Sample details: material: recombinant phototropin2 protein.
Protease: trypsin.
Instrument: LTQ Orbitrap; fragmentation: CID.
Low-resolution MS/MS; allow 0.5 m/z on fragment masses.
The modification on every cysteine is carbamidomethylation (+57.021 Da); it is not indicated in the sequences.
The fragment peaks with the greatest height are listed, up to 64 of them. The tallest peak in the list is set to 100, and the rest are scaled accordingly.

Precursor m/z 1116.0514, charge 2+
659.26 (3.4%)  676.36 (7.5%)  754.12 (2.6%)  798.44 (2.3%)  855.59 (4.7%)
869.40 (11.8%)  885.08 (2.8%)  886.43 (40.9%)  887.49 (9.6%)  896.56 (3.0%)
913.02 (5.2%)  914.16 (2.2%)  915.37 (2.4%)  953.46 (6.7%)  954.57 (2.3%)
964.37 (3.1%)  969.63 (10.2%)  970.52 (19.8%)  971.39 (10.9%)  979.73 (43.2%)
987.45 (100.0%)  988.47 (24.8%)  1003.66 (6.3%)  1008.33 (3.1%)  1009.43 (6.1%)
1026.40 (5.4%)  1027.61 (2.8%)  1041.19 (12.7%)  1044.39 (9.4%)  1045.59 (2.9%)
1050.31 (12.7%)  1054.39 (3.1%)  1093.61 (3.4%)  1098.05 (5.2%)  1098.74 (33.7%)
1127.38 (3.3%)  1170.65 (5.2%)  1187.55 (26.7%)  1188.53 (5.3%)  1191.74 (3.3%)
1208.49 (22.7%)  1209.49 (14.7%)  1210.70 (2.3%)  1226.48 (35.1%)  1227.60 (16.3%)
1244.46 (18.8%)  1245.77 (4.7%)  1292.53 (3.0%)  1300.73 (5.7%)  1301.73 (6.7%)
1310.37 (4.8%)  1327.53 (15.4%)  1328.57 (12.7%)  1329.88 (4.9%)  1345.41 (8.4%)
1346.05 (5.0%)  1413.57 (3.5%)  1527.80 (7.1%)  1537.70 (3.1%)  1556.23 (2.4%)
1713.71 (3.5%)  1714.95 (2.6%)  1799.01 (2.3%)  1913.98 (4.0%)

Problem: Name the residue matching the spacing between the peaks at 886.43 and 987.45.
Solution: The two peaks differ by 101.02; this matches threonine (T), residue mass 101.05.

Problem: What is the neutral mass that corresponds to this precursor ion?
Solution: Result 2230.088 Da; calc: (m/z − 1.00728) × 2.

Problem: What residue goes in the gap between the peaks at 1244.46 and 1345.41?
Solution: They sit 100.95 apart, and that matches threonine (T) (residue mass 101.05).

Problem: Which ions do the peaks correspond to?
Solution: y8 = 886.43, y9 +T = 987.45, y11 +TV = 1187.55, y12 +L = 1300.73, y15 +WNL = 1713.71, y17++ +PF = 979.73, b9 = 1044.39, b11 +TV = 1244.46, b12 +T = 1345.41, b16 = 1799.01, b17 +D = 1913.98, y6-NH3 = 659.26, y8-NH3 = 869.40, y9-H2O = 969.63, y11-NH3 = 1170.65, b9-H2O = 1026.40, b10-H2O = 1127.38, b11-H2O = 1226.48, b12-H2O = 1327.53, b14-H2O = 1537.70, b19-H2O++ = 1041.19, y9-NH3 or y17-H2O++ = 970.52, y8 isotope = 887.49, y9 isotope = 988.47, y11 isotope = 1188.53, b12-H2O isotope = 1328.57

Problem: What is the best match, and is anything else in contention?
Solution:
1. DGTPFWNLLTVTPIKDDQGN | 99%

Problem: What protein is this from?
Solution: Phototropin-2 (PHOT2, P93025), residues 206 to 225 (other genes whose proteins hold it: 1).

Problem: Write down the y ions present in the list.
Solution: y8, y9, y11, y12, y15 and y17.

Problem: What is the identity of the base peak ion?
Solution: Ion: y9. m/z: 987.45. Corresponds to the last 9 residues (TPIKDDQGN), charge 1+.

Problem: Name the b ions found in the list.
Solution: b9, b11, b12, b16 and b17.